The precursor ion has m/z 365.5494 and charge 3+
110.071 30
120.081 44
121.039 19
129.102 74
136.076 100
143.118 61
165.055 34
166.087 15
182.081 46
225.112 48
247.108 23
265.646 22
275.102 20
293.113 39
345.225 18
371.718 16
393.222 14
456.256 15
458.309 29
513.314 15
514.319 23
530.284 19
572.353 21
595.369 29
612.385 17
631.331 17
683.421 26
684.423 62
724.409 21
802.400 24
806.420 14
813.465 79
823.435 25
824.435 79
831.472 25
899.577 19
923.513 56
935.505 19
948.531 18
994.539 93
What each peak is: imm(H) 110.071; y3 345.225; y4 458.309; y5 595.369; y6 724.409; y8-H2O 948.531
Proposed sequence: KIEEHLARV
P(correct): 90%
Other contenders: n/a
Molecular formula: C48H83N15O14 | Precursor error: +1.8 ppm | Matched intensity: 11% | Bonds covered: 4 of 8 | Source protein: Nitric oxide synthase, inducible (NOS2, P35228) | Observed mass: 1093.626 Da

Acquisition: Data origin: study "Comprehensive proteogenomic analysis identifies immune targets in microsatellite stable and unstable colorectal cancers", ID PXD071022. The sample was prepared from Homo sapiens. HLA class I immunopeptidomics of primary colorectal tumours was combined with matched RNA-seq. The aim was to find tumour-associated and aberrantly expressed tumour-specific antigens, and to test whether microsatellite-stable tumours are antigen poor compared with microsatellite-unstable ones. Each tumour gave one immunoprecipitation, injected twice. Recorded for this sample: material: primary tumor tissue (colon); clinical group: colorectal adenocarcinoma; extract: HLA class I peptides (W6/32 immunoprecipitation). The workflow contained no protease digestion step. The mass spectrometer was Orbitrap Ascend.